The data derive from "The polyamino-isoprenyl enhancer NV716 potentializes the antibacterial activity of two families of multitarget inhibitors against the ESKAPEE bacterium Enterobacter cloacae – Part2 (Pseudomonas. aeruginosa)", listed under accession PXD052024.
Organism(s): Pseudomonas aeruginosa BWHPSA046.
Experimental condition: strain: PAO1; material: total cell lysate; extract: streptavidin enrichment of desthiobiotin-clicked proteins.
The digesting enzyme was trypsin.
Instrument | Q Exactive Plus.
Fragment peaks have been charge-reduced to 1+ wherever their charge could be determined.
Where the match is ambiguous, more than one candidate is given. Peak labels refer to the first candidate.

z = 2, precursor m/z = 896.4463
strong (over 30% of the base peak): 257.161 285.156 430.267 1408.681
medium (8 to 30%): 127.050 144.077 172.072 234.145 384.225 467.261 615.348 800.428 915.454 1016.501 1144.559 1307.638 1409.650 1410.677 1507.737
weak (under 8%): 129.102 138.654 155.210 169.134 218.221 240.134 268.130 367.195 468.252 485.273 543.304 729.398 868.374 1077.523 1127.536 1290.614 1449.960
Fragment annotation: 285.156 b2, 257.161 a2, 430.267 y4, 1408.681 y13, 1507.737 y14, 1016.501 y10, 384.225 b3, 915.454 y9, 1144.559 y11, 234.145 y2, 467.261 b4-H2O, 800.428 y8, 615.348 y6, 172.072 b1, 144.077 a1, 268.130 b2-NH3, 1127.536 y11-NH3, 485.273 b4, 367.195 b3-NH3, 129.102 y1-H2O
Interpretation: (cam)-NLVTYQTDANGQPVSK, probability 0.55
Measured neutral mass: 1790.878 Da